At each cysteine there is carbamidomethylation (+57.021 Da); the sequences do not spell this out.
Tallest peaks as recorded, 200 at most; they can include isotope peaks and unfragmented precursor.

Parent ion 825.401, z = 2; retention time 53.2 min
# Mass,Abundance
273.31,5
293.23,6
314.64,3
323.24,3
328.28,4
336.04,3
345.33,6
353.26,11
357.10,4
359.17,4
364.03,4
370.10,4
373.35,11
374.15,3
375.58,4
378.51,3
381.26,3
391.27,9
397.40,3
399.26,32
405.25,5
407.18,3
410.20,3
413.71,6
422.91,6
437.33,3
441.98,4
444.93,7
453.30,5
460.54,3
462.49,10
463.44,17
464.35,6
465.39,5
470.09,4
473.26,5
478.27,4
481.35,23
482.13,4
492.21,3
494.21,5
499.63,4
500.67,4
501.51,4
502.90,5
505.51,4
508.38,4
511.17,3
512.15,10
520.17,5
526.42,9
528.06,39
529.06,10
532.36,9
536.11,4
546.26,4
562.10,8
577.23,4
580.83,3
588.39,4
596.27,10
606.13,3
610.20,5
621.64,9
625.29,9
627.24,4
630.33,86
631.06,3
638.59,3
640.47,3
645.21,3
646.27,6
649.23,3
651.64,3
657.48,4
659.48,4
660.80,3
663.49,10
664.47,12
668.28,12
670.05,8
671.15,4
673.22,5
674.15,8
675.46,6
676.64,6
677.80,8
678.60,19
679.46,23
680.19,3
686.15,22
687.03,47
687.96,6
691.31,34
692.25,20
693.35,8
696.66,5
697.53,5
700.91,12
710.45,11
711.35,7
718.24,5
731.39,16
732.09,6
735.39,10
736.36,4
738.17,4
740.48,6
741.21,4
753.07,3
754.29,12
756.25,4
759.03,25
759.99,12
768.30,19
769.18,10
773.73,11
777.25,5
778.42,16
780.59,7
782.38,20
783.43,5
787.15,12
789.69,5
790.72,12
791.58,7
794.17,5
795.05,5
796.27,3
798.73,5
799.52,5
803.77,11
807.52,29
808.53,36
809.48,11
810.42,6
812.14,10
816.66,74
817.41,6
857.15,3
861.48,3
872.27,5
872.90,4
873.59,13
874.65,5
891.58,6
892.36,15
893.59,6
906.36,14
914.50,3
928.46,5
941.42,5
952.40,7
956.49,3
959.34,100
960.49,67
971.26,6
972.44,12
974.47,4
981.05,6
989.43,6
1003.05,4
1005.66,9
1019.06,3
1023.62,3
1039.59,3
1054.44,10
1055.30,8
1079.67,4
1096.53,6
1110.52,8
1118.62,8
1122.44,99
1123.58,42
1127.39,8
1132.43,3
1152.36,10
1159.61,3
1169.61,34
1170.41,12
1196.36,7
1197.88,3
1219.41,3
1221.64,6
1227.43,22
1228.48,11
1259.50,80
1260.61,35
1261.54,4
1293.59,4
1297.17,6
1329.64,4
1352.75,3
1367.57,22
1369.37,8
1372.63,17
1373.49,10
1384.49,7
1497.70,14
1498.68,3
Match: NYLHYSLYDQAEK[Label:13C(6)] [confident, 99%]
PTMs: a heavy SILAC label on K13
Chemical formula: C69[13C]6H106N18O24
Calculated mass: 1648.7829 Da
Taxon: Mus musculus
Observed mass: 1648.787 Da
Peaks accounted for:
959.34 → y8
1122.44 → y9
630.33 → y10^2+
1259.50 → y10
816.66 → prec-18^2+
960.49 → y8 isotope
687.03 → y11^2+
1123.58 → y9 isotope
528.06 → b4
1260.61 → y10 isotope
1169.61 → b9
691.31 → b5
481.35 → y4
768.30 → y12^2+
1372.63 → y11
778.42 → b6
1497.70 → b12
353.26 → y3
1373.49 → y11 isotope
1152.36 → b9-17
1054.44 → b8
529.06 → b4 isotope
596.27 → y5
391.27 → b3
1055.30 → b8 isotope
674.15 → b5-17
872.27 → y7
673.22 → b5-18
941.42 → y8-18
1498.68 → b12 isotope
511.17 → b4-17

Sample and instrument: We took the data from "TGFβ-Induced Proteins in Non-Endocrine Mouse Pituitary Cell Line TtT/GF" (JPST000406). Organism(s): Mus musculus. The sample was digested using trypsin. Instrument used: LTQ Orbitrap. MS2 resolution: low (0.5 m/z tolerance).